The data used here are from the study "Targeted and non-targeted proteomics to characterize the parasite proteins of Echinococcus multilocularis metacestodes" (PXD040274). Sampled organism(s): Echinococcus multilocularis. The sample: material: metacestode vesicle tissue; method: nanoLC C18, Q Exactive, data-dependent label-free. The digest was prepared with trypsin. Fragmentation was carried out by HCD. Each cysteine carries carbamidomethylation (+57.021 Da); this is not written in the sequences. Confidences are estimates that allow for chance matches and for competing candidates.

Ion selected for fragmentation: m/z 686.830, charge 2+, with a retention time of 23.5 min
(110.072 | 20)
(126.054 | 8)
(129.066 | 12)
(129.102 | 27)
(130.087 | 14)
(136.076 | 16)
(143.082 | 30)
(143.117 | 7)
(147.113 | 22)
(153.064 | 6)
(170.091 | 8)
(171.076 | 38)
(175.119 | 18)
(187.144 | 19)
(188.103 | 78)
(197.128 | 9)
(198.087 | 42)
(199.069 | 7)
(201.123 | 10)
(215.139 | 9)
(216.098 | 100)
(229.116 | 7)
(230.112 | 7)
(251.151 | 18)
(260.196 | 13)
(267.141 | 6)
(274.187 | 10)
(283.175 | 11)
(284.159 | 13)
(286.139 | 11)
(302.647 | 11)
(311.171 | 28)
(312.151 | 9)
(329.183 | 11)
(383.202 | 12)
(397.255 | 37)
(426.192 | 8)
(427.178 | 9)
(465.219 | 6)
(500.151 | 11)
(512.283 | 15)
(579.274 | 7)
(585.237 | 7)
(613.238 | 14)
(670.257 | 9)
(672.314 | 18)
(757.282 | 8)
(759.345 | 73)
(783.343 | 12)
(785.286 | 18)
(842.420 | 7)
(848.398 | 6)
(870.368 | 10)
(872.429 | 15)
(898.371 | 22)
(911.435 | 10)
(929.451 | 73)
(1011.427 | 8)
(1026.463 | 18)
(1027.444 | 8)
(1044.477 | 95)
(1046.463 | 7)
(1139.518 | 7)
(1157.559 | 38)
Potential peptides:
  NTLDGLSCDHLK [high, 99%]
Modifications: only the fixed ones | Calculated mass: 1371.6453 Da | Explained intensity: 69% | Cleavages seen: 10 of 11 | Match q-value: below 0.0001 | Protein's organism: Echinococcus multilocularis | Order taken from the database: N1-T2
Identified fragments:
y1	147.11
y2	260.20
y3	397.26
y4	512.28
y5	672.31
y6	759.35
y7	872.43
y8	929.45
y9	1044.48
y10	1157.56
b2	216.10
b3	329.18
y1-H2O	129.10
y1-NH3	130.09
y8-H2O	911.44
y9-H2O	1026.46
y9-NH3	1027.44
b2-H2O	198.09
b2-NH3	199.07
b3-H2O	311.17
b4-NH3	427.18
a2	188.10
TL-CO internal	187.14
TL-H2O internal	197.13
LS internal	201.12
TL internal	215.14
LD internal	229.12
HL internal	251.15
LDG internal	286.14
immonium H	110.07